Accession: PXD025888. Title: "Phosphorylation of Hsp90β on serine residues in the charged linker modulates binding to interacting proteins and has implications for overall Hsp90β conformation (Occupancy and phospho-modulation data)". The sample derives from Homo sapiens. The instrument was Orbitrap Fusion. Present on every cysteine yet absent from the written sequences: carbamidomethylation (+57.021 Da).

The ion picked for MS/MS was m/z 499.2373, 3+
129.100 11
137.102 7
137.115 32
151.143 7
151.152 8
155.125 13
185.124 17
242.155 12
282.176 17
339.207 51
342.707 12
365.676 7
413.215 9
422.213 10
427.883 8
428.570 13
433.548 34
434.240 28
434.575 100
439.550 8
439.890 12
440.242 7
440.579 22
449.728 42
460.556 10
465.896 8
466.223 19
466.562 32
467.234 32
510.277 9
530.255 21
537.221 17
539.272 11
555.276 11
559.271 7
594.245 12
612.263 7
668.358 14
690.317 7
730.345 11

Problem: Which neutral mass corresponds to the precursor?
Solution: 1494.690 Da, obtained as 3 × (m/z − 1.00728).

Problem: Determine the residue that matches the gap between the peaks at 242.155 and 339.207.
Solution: A gap of 97.052 fits proline (P), residue mass 97.053.

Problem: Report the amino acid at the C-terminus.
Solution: Lysine [K].

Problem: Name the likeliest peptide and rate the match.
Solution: R[Label:13C(6)15N(4)]AS[Phospho]DDGK[Label:13C(6)15N(2)]LTDPSK[Label:13C(6)15N(2)]
Certainty: firm, 99%

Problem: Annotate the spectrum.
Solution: y1 = 155.125, y2 = 242.155, y3 = 339.207, y5 = 555.276, y6 = 668.358, y1-H2O = 137.115, b5-H3PO4 = 537.221, b6-H3PO4 = 594.245, b7-H3PO4 = 730.345, b7-H3PO4++ = 365.676, b10-H3PO4++ = 530.255

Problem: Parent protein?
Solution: RAF proto-oncogene serine/threonine-protein kinase (RAF1, P04049), residues 41 to 53.

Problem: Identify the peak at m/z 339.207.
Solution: m/z 339.207 is y3: the last 3 residues (PSK), charge 1+.

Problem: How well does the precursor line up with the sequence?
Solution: By calculation the m/z is 499.2381, which means an error of -1.7 ppm.

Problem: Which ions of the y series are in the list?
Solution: y1, y2, y3, y5 and y6.